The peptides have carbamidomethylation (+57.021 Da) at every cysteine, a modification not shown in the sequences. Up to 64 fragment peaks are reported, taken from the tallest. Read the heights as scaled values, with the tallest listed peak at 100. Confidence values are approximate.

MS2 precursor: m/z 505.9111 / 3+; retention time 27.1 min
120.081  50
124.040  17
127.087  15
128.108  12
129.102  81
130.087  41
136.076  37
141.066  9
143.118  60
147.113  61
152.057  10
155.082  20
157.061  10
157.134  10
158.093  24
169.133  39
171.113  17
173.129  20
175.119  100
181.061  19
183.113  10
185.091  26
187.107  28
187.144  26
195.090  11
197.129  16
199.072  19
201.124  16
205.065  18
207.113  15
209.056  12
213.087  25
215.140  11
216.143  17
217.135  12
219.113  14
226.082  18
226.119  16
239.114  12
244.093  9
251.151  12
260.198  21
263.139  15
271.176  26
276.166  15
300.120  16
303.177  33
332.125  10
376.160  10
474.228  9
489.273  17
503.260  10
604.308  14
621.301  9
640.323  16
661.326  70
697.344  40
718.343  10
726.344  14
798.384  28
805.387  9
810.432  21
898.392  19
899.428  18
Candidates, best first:
- AVPDSFTHGTAEQR 0.99
Chemical formula: C64H98N20O23
Theoretical neutral mass: 1514.7114 Da
Share of listed intensity explained: 31%
Bond coverage: 8 of 13
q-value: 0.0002
Protein match: Neutral zinc metallopeptidase (PMI1561, B4EY75)
Location: 256-269
Neutral mass: 1514.711 Da
Specificity: one end was not made by the enzyme
Order not fixed by the main ion series: A1-V2, P3-F6, A11-E12
Explained peaks:
120.081  50 = Imm-F
124.040  17 = ?
127.087  15 = ?
128.108  12 = ?
129.102  81 = ?
130.087  41 = ?
136.076  37 = ?
141.066  9 = ?
143.118  60 = a2
147.113  61 = ?
152.057  10 = ?
155.082  20 = ?
157.061  10 = ?
157.134  10 = ?
158.093  24 = y1-NH3
169.133  39 = ?
171.113  17 = b2
173.129  20 = ?
175.119  100 = y1
181.061  19 = ?
183.113  10 = ?
185.091  26 = ?
187.107  28 = ?
187.144  26 = ?
195.090  11 = ?
197.129  16 = ?
199.072  19 = ?
201.124  16 = ?
205.065  18 = ?
207.113  15 = ?
209.056  12 = ?
213.087  25 = ?
215.140  11 = ?
216.143  17 = ?
217.135  12 = ?
219.113  14 = ?
226.082  18 = ?
226.119  16 = ?
239.114  12 = ?
244.093  9 = ?
251.151  12 = ?
260.198  21 = ?
263.139  15 = ?
271.176  26 = ?
276.166  15 = ?
300.120  16 = int PDS
303.177  33 = y2
332.125  10 = ?
376.160  10 = ?
474.228  9 = ?
489.273  17 = ?
503.260  10 = y4
604.308  14 = y5
621.301  9 = ?
640.323  16 = ?
661.326  70 = y6
697.344  40 = ?
718.343  10 = b7
726.344  14 = ?
798.384  28 = y7
805.387  9 = ?
810.432  21 = ?
898.392  19 = ?
899.428  18 = y8

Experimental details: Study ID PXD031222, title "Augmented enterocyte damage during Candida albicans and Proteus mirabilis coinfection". Species in the dataset: Candida albicans and Proteus mirabilis HI4320. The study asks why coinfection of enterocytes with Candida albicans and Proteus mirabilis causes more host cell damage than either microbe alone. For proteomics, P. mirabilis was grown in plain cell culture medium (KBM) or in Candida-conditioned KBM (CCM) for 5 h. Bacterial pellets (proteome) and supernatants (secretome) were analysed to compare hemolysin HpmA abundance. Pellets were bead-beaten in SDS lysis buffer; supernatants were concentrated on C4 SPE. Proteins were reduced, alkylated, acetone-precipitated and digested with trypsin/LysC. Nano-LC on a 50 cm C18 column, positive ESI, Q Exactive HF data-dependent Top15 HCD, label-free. The sample: strain: HI4320; medium: KBM cell culture medium; treatment: none (unconditioned medium); time: 5 h. Enzyme: trypsin. The experiment used Q Exactive HF as its mass spectrometer.